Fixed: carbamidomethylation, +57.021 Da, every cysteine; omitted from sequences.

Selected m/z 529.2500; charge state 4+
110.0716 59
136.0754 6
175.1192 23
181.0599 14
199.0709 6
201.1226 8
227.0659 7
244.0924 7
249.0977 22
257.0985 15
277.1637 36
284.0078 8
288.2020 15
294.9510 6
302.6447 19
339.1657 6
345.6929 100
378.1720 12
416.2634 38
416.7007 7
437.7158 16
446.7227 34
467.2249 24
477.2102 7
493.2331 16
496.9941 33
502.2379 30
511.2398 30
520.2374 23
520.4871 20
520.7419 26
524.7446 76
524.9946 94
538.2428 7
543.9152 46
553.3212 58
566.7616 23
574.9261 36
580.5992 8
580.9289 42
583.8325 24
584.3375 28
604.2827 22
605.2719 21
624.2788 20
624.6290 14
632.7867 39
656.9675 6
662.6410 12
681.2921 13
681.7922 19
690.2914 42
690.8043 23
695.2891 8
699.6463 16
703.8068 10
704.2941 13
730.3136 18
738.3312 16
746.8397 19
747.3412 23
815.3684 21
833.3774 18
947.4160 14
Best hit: QDLQHLDNEESDHHQLR, fairly high
Modified residues: none; Monoisotopic mass: 2112.9573 Da; Precursor error: +6.4 ppm; Cleavages seen: 13 of 16; Residues the ladder does not order: L3-Q4, N8-E9, S11-D12
Identified fragments: 345.6929 (y(5)^2), 524.9946 (precursor-NH3^4), 524.7446 (precursor-H2O^4), 110.0716 (immonium H), 553.3212 (y(4)), 543.9152 (y(13)^3), 690.2914 (y(11)^2), 632.7867 (y(10)^2), 416.2634 (y(3)), 277.1637 (y(4)^2), 446.7227 (y(7)^2), 502.2379 (y(8)-H2O^2), 511.2398 (y(8)^2), 467.2249 (b(4)-H2O), 747.3412 (y(12)^2 13C), 175.1192 (y(1)), 566.7616 (y(9)-H2O^2), 604.2827 (b(5)-H2O), 605.2719 (b(5)-NH3), 815.3684 (y(13)^2), 624.2788 (y(10)-NH3^2), 302.6447 (b(5)-H2O^2), 746.8397 (y(12)^2), 681.7922 (y(11)-NH3^2), 833.3774 (b(7)-NH3), 738.3312 (y(12)-NH3^2), 437.7158 (y(7)-H2O^2), 288.2020 (y(2)), 947.4160 (b(8)-NH3), 704.2941 (b(12)-NH3^2), 681.2921 (y(11)-H2O^2), 662.6410 (y(16)^3), 538.2428 (b(9)-H2O^2), 244.0924 (b(2)), 416.7007 (b(7)-H2O^2), 227.0659 (b(2)-NH3), 339.1657 (b(3)-H2O)

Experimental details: The sample was sourced from Homo sapiens. MS2 fragmentation method: HCD.